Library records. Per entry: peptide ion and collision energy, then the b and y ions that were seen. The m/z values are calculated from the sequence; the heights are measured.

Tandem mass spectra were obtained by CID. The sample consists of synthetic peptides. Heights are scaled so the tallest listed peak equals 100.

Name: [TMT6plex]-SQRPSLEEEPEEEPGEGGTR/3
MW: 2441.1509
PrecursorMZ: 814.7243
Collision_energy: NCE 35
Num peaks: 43
301.185 2 b3++
317.202 1 b1
337.167 3 y7++
390.210 24 y4
393.227 2 b5++
445.261 2 b2
449.769 3 b6++
514.290 33 b7++
519.252 2 y5
576.274 5 y6
578.812 59 b8++
601.362 5 b3
643.333 85 b9++
643.778 45 y12++
673.326 100 y7
691.859 7 b10++
756.381 21 b11++
785.447 2 b5
802.369 22 y8
820.902 14 b12++
885.423 59 b13++
898.531 2 b6
921.405 1 y17++
931.412 20 y9
933.950 3 b14++
962.460 6 b15++
999.456 3 y18++
1026.982 42 b16++
1027.573 9 b7
1055.492 5 b17++
1060.454 6 y10
1063.485 1 y19++
1084.003 3 b18++
1134.527 10 b19++
1156.616 8 b8
1157.507 64 y11
1285.659 19 b9
1286.550 21 y12
1415.592 6 y13
1511.754 1 b11
1640.797 1 b12
1769.839 3 b13
1841.804 2 y17

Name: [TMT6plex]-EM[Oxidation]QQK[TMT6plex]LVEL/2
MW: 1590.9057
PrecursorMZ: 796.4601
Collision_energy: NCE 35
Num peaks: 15
359.213 7 b1
360.213 1 y3
506.248 2 b2
560.315 17 b5++
616.857 36 b6++
617.357 16 y8++
634.307 89 b3
666.391 100 b7++
730.913 93 b8++
762.365 4 b4
830.555 6 y5
958.613 3 y6
1086.672 4 y7
1119.623 1 b5
1233.707 4 y8

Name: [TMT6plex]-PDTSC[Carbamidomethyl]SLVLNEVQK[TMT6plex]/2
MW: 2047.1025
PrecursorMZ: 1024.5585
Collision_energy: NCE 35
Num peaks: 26
376.276 24 y1
442.250 70 b2
504.334 35 y2
543.298 13 b3
586.366 4 y8++
603.403 41 y3
630.330 12 b4
732.445 21 y4
790.360 18 b5
846.488 60 y5
877.392 30 b6
959.572 85 y6
990.476 52 b7
1058.641 47 y7
1089.545 100 b8
1171.725 23 y8
1202.629 49 b9
1258.757 26 y9
1316.672 24 b10
1418.787 21 y10
1445.714 41 b11
1505.819 19 y11
1544.783 29 b12
1606.867 63 y12
1672.841 22 b13
1721.894 4 y13

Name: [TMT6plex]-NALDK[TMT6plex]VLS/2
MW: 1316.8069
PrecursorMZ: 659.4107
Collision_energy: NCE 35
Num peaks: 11
344.213 8 b1
415.250 8 b2
500.813 29 b5++
528.334 9 b3
550.347 76 b6++
606.889 100 b7++
643.361 51 b4
675.460 44 y4
790.487 8 y5
903.571 7 y6
974.608 7 y7